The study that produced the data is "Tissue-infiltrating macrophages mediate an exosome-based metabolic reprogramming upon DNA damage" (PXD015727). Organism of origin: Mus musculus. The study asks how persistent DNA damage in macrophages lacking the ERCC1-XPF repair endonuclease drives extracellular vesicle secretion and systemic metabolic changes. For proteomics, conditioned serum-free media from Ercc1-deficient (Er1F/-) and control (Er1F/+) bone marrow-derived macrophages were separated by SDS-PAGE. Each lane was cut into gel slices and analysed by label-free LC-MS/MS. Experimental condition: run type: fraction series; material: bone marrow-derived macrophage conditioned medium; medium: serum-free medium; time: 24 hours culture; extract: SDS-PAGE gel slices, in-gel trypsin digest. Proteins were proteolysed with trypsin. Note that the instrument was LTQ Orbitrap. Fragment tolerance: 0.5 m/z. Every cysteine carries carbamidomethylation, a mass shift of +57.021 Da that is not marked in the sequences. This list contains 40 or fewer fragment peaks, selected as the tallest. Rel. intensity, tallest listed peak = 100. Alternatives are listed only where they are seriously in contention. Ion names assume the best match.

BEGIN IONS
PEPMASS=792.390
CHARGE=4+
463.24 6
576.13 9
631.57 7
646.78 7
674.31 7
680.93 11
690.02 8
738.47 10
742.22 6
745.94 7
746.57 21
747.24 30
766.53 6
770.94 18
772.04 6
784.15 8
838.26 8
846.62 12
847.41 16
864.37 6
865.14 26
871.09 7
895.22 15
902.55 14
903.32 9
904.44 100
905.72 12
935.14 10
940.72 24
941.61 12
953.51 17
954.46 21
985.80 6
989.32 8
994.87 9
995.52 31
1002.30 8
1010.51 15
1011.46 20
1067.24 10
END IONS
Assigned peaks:
  463.24 b4
  576.13 b5
  631.57 b12++
  674.31 y18+++
  680.93 b13++
  690.02 y12++
  738.47 b14++
  746.57 y13++
  846.62 y15++
  895.22 b17++ or y16-H2O++
  902.55 b9-NH3 or y25+++
  940.72 y26+++
  953.51 y17++
  1010.51 y18++
  1067.24 y19++
Best hit: SPYDIGKSADLNVDSIISYWKDHGAASEK
Est. probability: 90%
Modified residues: none; Molecular formula: C140H212N36O48; Calculated monoisotopic mass: 3165.5255 Da; Cleavages seen: 10 of 28; Precursor neutral mass: 3165.531 Da; Residues whose order the peaks leave open: S1-Y3, G6-D10, S15-I16, S18-K29